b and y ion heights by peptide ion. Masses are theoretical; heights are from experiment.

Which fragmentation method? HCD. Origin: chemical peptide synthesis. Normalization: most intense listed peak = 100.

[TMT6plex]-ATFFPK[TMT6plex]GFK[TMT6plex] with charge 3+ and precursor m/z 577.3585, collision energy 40
301.207 60 b1
376.276 79 y1
402.255 56 b2
469.315 7 y4 2+
517.842 100 y5 2+
523.344 20 y2
549.323 86 b3
575.855 13 b6 2+
580.366 67 y3
591.376 37 y6 2+
604.366 7 b7 2+
664.910 15 y7 2+
677.900 4 b8 2+
696.392 71 b4
715.434 26 y8 2+
937.624 9 y4
1034.676 47 y5
1181.745 8 y6

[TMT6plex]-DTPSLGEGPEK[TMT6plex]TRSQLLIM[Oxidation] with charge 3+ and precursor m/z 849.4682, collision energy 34
166.053 41 y1
279.137 18 y2
345.197 100 b1
392.221 3 y3
446.245 53 b2
543.298 2 b3
630.330 26 b4
667.905 1 y9 2+
743.414 18 b5
800.435 25 b6
809.463 10 y12 2+
835.954 4 b12 2+
902.495 2 y14 2+
914.004 2 b13 2+
929.478 24 b7
957.520 2 b14 2+
977.545 3 y8
986.499 11 b8
1021.550 7 b15 2+
1051.080 3 y17 2+
1078.092 8 b16 2+
1101.604 3 y18 2+
1134.634 7 b17 2+
1212.595 4 b10

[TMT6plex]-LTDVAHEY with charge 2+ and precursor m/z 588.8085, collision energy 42
182.081 4 y1
343.254 8 b1
433.750 1 b6 2+
444.302 4 b2
448.183 4 y3
559.329 100 b3
658.397 57 b4
729.434 58 b5

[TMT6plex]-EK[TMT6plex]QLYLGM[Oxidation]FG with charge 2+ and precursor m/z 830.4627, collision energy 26
223.108 10 y2
359.213 8 b1
370.143 9 y3
427.165 7 y4
540.249 8 y5
560.842 43 b5 2+
617.384 80 b6 2+
645.895 43 b7 2+
703.312 5 y6
716.471 4 b2
719.412 100 b8 2+
792.947 58 b9 2+
816.396 2 y7
844.529 6 b3
957.613 11 b4
1120.677 12 b5
1233.761 9 b6
1290.782 4 b7
1437.818 1 b8

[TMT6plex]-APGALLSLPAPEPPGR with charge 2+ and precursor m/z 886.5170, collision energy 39
175.119 7 y1
232.140 1 y2
301.207 69 b1
329.193 4 y3
398.260 2 b2
426.246 100 y4
455.282 5 b3
526.319 15 b4
639.403 15 b5
652.341 6 y6
723.378 2 y7
736.417 1 y15 2+
752.487 11 b6
820.431 27 y8
839.519 15 b7
933.515 5 y9
952.603 8 b8
1020.547 10 y10
1120.693 3 b10
1133.631 7 y11
1246.715 4 y12
1317.753 1 y13
1346.788 3 b12
1374.774 3 y14
1471.827 26 y15

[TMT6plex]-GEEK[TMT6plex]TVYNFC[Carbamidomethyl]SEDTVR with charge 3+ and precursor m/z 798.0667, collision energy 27
175.119 84 y1
274.187 10 y2
287.192 8 b1
375.235 100 y3
416.234 19 b2
451.771 18 b4 2+
490.262 26 y4
502.295 47 b5 2+
545.277 21 b3
551.829 60 b6 2+
633.361 48 b7 2+
690.382 77 b8 2+
706.337 17 y6
763.916 32 b9 2+
843.932 16 b10 2+
866.367 28 y7
887.448 12 b11 2+
902.535 6 b4
924.462 15 y13 2+
951.969 13 b12 2+
988.983 7 y14 2+
1003.582 7 b5
1009.482 51 b13 2+
1013.436 24 y8
1053.504 4 y15 2+
1060.006 12 b14 2+
1102.651 6 b6
1109.541 28 b15 2+
1127.479 31 y9
1265.714 5 b7
1290.542 45 y10
1379.757 6 b8
1389.610 13 y11
1490.658 12 y12

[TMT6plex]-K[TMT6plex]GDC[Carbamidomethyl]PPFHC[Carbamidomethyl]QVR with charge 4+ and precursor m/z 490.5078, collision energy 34
175.119 11 y1
274.187 2 y2
350.171 21 y5 2+
380.242 31 b3 2+
402.246 7 y3
460.257 100 b4 2+
466.585 5 b8 3+
508.784 17 b5 2+
519.928 3 b9 3+
520.758 6 y8 2+
557.310 6 b6 2+
562.277 35 y4
562.615 3 b10 3+
595.637 3 b11 3+
600.774 4 y9 2+
630.844 29 b7 2+
699.336 21 y5
846.404 4 y6
943.457 4 y7